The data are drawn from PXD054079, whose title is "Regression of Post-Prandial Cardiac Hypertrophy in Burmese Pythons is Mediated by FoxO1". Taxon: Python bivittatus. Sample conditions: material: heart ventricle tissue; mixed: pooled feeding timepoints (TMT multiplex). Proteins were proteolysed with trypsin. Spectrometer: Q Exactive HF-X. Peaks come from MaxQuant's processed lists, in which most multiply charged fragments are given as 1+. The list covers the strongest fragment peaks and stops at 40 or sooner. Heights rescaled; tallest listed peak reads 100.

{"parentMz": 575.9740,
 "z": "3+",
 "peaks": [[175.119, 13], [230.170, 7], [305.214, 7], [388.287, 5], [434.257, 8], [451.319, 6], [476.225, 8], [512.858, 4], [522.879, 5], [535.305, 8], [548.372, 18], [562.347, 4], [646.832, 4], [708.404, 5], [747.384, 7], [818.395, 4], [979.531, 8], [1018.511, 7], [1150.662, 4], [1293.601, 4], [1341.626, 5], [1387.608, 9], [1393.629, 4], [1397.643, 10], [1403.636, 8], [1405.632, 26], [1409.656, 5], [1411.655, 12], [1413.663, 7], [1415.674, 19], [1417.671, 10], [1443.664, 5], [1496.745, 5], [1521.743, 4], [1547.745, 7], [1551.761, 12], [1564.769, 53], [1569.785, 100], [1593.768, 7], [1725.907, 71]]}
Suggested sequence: [TMTpro]-ETPDRDC[Carbamidomethyl]PK[TMTpro] - 90%
PTMs: a TMTpro tag on the N-terminus, carbamidomethylation on C7 and a TMTpro tag on K9
Monoisotopic mass: 1724.9013 Da
Mass error: -0.6 ppm
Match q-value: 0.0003
Source protein: Rab3 GTPase-activating protein catalytic subunit (RAB3GAP1, A0A9F2N8J4)
Protein positions: 546-554
Taxon: Python bivittatus
Order taken from the database: P3-D4, R5-D6
Interpreted peaks: 305.214 tag ion, 434.257 b1, 451.319 y1, 535.305 b2, 548.372 y2, 646.832 y8(2+), 708.404 y3, 747.384 b4, 979.531 y5, 1018.511 b6, 1725.907 parent